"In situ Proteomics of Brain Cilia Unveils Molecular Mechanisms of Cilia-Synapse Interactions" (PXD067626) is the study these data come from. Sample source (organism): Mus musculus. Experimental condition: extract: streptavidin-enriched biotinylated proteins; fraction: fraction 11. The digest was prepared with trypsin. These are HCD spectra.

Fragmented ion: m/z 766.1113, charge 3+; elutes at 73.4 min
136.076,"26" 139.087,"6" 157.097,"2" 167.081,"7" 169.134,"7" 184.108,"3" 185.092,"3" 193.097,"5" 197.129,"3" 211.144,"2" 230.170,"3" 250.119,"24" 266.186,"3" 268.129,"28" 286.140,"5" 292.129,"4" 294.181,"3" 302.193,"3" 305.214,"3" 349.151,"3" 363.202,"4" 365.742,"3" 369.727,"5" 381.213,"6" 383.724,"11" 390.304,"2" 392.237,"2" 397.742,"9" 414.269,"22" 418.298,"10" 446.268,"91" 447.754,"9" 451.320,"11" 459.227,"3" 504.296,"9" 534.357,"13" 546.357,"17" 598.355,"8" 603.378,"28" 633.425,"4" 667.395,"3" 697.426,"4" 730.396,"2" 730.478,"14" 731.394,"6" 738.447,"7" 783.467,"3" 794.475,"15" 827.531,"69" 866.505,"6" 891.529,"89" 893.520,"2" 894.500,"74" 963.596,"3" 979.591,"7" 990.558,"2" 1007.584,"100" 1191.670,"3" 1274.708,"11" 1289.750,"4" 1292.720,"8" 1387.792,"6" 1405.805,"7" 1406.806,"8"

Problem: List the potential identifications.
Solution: {"[TMTpro]-LQGYQLPSTLPPVM[Oxidation]K[TMTpro]": "near certain, 99%"}

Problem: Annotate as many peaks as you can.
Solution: 1007.584 b6; 446.268 y5^2; 891.529 y5; 894.500 b5; 827.531 y5-CH4SO; 603.378 b3; 268.129 PST-H2O internal; 136.076 Y immonium; 414.269 y5-CH4SO^2; 546.357 b2; 794.475 y4; 730.478 y4-CH4SO; 534.357 y2-CH4SO; 451.320 y1; 1274.708 b9-H2O; 418.298 b1; 397.742 y4^2; 598.355 y2; 1292.720 b9; 1406.806 b10 M+1; 979.591 a6; 167.081 PS-H2O internal; 1405.805 b10; 169.134 PV-CO internal; 866.505 a5; 1387.792 b10-H2O; 286.140 PST internal; 633.425 y3-CH4SO; 697.426 y3; 1289.750 y9; 292.129 YQ internal; 305.214 intact tag; 197.129 PV internal; 185.092 PS internal; 365.742 y4-CH4SO^2; 349.151 QGY internal; 294.181 PPV internal; 1191.670 b8; 990.558 b6-NH3; 157.097 PS-CO internal; 390.304 a1; 211.144 LP internal

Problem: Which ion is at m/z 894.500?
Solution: The identity of the m/z 894.500 peak is b5: the first 5 residues (LQGYQ), charge 1+.

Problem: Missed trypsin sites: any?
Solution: The peptide contains none.

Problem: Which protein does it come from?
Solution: Intersectin-1 (Itsn1, Q9Z0R4), residues 89 to 103.